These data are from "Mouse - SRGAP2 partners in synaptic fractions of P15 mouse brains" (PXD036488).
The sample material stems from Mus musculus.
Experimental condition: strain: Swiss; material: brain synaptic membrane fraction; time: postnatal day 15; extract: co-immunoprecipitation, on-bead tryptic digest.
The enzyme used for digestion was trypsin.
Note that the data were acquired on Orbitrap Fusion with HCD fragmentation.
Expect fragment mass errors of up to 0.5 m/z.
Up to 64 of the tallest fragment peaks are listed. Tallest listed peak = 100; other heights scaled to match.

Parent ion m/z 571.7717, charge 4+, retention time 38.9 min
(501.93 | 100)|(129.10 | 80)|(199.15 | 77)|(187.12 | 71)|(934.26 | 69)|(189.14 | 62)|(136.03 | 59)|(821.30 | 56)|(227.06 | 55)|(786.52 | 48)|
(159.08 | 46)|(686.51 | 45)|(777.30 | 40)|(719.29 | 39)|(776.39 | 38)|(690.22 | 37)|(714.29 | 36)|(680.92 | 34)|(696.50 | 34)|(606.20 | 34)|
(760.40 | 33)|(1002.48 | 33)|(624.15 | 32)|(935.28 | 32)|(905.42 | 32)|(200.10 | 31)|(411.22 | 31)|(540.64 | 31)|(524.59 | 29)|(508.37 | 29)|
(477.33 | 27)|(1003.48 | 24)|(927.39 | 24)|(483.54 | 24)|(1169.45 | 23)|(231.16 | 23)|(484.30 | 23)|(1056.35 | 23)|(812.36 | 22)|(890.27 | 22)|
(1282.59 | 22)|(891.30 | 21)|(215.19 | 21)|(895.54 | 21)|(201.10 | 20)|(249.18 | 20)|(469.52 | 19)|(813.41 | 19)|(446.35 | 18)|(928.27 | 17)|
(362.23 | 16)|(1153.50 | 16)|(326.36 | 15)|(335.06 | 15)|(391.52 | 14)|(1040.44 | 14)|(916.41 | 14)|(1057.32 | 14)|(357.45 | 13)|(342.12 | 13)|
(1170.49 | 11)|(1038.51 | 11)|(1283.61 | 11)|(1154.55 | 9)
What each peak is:
ion	m/z
y3	362.23
y4	477.33
y5	606.20
y7	776.39
y8	905.42
y9	1002.48
y9^2+	501.93
y9^3+	335.06
y11^2+	624.15
b2	227.06
b3	342.12
b6	760.40
b8	1038.51
b9	1153.50
b10	1282.59
b11^2+	690.22
y1-H2O	129.10
b15-H2O^2+	895.54
a2	199.15
Y immonium	136.03
y9 isotope	1003.48
b9 isotope	1154.55
b10 isotope	1283.61
Leading candidate: LLDRFDYDDEPEAVEDSKK - 0.99
Mods: none
Chemical formula: C99H150N24O38
Calculated mass: 2283.0543 Da
Precursor mass error: +1.5 ppm
Bonds covered: 11 of 18
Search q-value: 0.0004
Taxon: Mus musculus
Order not shown by the fragments: R4-D6, Y7-D8, A13-V14, S17-K19